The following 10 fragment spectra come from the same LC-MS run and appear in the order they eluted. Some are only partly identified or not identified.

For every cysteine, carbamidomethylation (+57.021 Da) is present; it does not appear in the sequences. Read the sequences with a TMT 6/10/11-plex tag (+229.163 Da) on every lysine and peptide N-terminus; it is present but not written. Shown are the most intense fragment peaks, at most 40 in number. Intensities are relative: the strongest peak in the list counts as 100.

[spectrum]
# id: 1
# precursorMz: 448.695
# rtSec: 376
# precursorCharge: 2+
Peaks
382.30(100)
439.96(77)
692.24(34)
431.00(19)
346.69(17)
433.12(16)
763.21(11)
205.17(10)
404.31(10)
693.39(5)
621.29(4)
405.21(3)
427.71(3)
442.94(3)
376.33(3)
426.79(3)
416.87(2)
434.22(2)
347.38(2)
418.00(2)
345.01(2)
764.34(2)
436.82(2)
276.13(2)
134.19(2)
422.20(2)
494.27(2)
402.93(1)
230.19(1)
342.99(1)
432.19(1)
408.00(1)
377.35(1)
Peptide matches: unidentified

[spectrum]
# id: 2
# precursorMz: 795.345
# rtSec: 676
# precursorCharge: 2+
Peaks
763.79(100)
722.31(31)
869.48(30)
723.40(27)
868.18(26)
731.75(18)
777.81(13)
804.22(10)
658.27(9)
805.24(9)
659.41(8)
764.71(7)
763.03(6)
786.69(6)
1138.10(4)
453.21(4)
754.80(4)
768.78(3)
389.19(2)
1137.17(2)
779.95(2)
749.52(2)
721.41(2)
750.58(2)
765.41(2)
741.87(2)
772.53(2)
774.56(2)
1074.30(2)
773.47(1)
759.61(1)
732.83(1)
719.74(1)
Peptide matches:
* TTSSM(ox)DPGDM(ox)MR (30%)
* TTSSM(ox)DPGDMM(ox)R (25%)
The fragments leave the site open.
Fragment matches under the best match: 722.31 y(6), 868.18 b(6), 453.21 y(3), 1137.17 b(9)

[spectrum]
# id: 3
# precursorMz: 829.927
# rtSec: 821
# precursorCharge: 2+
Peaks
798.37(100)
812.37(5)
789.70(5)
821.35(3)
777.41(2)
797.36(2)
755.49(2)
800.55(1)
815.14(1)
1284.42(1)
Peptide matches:
* QQYQTEM(ox)EK (60%)
Fragment matches: 777.41 b(4)

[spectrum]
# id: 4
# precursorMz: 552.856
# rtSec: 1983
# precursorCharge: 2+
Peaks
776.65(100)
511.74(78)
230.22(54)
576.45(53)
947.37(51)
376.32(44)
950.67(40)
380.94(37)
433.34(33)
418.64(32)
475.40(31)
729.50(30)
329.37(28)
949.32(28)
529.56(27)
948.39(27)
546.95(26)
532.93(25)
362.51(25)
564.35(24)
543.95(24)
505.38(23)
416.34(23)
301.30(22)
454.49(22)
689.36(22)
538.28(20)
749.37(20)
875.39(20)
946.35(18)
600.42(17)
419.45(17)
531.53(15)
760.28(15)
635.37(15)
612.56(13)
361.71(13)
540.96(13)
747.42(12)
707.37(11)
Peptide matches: no reliable match

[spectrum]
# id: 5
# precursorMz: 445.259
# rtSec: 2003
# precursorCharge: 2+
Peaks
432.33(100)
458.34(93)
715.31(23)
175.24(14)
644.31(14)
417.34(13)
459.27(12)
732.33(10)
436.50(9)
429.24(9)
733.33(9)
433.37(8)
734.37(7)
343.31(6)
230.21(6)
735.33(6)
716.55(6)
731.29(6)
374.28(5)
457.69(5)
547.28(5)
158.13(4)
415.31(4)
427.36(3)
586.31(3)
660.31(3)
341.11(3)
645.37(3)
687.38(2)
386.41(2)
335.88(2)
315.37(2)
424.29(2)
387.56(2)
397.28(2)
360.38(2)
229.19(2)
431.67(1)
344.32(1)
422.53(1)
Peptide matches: none found

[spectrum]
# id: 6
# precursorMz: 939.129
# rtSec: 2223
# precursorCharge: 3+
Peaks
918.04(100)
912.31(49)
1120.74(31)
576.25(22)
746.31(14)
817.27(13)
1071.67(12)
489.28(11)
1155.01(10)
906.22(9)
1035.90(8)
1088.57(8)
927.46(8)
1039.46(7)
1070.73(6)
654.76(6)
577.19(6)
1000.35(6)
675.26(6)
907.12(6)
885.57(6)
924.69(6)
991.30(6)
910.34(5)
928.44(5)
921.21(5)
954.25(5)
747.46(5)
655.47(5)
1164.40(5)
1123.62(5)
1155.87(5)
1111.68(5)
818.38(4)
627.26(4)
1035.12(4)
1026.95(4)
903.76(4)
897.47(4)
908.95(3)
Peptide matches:
* GQVLSTINTNQM(ox)NNTHAAVSPCGR (90%)
Share of listed intensity explained: 31%
Protein match: Transducin beta-like protein 2 (TBL2, Q9Y4P3)
Taxon: Homo sapiens
Residues whose order the peaks leave open: G1-L4, S5-H16, P21-R24
Fragment matches: 1120.74 b(19)^2+, 576.25 y(5), 746.31 y(7), 817.27 y(8), 489.28 y(4), 1155.01 b(20)-H2O^2+, 1035.90 b(17)^2+, 577.19 y(5) M+1, 675.26 y(6), 747.46 y(7) M+1, 818.38 y(8) M+1, 627.26 b(4)

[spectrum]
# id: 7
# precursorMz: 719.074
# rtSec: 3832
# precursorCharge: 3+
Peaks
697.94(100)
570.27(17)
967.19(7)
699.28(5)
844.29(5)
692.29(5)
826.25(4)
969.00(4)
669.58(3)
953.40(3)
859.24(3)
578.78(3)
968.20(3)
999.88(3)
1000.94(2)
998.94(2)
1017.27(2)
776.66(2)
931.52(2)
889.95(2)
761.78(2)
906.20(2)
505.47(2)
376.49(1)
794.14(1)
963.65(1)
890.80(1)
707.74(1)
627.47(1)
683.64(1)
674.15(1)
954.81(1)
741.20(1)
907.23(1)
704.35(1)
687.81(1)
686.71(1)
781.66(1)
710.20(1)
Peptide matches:
* M(ox)QVANIDKFEEK (99%)
Share of listed intensity explained: 8%
Protein match: Mitochondrial inner membrane m-AAA protease component paraplegin (SPG7, Q9UQ90)
Taxon: Homo sapiens
Residues whose order the peaks leave open: M1-D7, K8-K12
Fragment matches: 570.27 y(5)^2+

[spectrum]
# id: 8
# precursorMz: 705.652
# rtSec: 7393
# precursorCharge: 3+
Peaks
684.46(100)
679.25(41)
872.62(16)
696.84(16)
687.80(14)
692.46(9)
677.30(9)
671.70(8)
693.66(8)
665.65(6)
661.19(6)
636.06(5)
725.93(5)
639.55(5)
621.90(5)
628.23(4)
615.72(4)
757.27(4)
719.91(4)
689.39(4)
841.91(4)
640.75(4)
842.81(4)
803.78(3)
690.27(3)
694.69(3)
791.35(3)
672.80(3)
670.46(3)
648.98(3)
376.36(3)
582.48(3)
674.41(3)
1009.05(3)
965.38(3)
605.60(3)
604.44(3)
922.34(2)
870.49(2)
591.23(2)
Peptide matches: none found

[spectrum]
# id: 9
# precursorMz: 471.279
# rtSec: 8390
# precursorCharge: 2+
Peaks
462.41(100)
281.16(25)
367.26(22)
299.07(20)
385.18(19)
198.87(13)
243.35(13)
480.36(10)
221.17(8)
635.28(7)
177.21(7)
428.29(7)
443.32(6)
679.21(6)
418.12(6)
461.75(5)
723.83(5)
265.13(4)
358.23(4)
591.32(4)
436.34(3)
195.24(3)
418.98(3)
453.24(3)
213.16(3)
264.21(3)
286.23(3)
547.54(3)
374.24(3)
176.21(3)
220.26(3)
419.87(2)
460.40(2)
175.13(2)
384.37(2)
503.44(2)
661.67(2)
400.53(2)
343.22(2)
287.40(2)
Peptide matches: unidentified

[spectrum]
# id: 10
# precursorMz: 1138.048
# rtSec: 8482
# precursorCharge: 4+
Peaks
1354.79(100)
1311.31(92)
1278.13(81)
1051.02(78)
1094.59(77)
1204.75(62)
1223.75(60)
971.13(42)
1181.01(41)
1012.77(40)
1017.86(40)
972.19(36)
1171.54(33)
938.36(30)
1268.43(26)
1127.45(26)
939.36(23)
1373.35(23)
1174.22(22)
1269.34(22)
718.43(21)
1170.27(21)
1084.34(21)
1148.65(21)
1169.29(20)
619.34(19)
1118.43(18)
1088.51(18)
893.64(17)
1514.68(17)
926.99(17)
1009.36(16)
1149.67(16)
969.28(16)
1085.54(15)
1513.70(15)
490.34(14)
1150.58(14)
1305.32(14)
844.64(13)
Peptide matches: unidentified

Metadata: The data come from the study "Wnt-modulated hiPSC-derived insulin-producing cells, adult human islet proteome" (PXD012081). Sample: Homo sapiens. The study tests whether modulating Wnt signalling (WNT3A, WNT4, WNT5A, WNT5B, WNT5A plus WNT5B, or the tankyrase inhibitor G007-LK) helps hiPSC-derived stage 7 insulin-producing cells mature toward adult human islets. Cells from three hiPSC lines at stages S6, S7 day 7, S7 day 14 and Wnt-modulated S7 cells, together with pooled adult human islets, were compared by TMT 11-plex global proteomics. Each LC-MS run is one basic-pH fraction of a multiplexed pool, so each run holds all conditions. Sample details: run type: fraction series; material: hiPSC-derived pancreatic endocrine cells and adult pancreatic islets (mixed in TMT pool); extract: basic pH reversed-phase peptide fraction. Enzyme used for proteolysis: trypsin. Tandem mass spectra were obtained on Orbitrap Fusion by means of CID fragmentation. The fragment scans are low resolution (about ±0.5 m/z).